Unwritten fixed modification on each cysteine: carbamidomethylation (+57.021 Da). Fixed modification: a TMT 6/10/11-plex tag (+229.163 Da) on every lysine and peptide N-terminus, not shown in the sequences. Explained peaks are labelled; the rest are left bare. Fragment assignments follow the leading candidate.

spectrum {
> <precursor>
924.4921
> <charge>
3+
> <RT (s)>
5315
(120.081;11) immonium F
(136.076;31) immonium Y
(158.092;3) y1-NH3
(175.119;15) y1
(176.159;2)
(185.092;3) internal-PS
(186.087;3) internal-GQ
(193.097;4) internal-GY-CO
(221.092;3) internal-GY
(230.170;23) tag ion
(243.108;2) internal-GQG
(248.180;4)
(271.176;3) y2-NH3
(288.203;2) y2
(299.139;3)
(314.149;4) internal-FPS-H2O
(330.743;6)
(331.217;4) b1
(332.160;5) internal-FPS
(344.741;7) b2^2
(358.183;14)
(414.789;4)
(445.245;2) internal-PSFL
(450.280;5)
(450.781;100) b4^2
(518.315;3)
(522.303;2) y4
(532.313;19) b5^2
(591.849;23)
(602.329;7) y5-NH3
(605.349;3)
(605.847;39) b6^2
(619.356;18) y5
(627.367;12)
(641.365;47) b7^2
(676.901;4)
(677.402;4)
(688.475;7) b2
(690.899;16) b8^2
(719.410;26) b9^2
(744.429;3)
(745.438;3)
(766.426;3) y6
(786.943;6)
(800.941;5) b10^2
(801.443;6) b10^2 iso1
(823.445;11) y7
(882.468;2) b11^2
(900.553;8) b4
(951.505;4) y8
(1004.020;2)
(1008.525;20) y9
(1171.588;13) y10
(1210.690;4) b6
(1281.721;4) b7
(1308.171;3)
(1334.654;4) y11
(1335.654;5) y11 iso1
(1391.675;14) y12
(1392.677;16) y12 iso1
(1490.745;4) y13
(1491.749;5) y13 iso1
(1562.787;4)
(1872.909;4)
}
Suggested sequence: TKPDYFAVGYYGQGFPSFLR [0.99]
Modifications: only the fixed ones | Molecular formula: C128[13C]8H193N27[15N]2O33 | Theoretical neutral mass: 2770.4525 Da | Error: +0.7 ppm | Intensity explained: 83% | Cleavages seen: 17 of 19 | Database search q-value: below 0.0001 | From protein: Dedicator of cytokinesis protein 2 (Dock2, Q8C3J5) | Species: Mus musculus | Precursor neutral mass: 2770.454 Da | Residues the ladder does not order: P3-D4, S17-F18

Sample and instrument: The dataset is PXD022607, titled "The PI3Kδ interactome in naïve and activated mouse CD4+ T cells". Sample organism: Mus musculus. Peptides were generated by digestion with trypsin. The fragmentation method was HCD, and the measurements were made on Q Exactive Plus.